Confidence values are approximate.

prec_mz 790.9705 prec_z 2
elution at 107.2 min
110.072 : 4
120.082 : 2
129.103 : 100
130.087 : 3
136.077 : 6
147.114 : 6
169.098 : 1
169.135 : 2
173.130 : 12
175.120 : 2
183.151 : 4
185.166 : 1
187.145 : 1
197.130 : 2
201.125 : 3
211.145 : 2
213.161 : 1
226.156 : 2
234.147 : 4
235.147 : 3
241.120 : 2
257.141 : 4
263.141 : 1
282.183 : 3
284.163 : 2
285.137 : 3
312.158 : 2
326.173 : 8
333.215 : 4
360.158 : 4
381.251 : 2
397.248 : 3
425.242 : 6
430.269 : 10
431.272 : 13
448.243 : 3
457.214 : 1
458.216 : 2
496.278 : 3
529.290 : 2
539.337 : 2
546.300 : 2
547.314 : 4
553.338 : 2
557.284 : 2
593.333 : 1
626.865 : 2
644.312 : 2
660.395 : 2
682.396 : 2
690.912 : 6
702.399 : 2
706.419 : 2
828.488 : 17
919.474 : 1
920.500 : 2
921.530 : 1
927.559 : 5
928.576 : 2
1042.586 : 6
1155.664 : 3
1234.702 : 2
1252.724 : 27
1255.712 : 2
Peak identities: 147.114 = y1, 333.215 = y3, 448.243 = y4, 547.314 = y5, 660.395 = y6, 828.488 = y8, 927.559 = y9, 1042.586 = y10, 1155.664 = y11, 1252.724 = y12, 626.865 = y12^2, 690.912 = y13^2, 201.125 = b2, 129.103 = y1-H2O, 130.087 = y1-NH3, 1234.702 = y12-H2O, 682.396 = y13-NH3^2, 173.130 = a2, 282.183 = int. PAI, 312.158 = int. DVP, 326.173 = int. PLD, 381.251 = int. VPAI, 425.242 = int. PLDV, 496.278 = int. PAIVD, 593.333 = int. PLDVPA
Suggested sequence: SIKPLDVPAIVDSVK 0.99
Mods: none | Monoisotopic mass: 1579.9185 Da | Intensity explained: 69% | Bond coverage: 11 of 14 | Organism: Candida albicans | Observed mass: 1579.926 Da | Order not shown by the fragments: S1-I2, P8-A9, S13-V14

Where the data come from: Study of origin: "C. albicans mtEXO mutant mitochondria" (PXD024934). The origin of the sample is Candida albicans. Conditions of this sample: material: isolated mitochondria; extract: FASP trypsin digest. The sample was digested using trypsin. Acquisition details: instrument LTQ Orbitrap Elite, fragmentation HCD.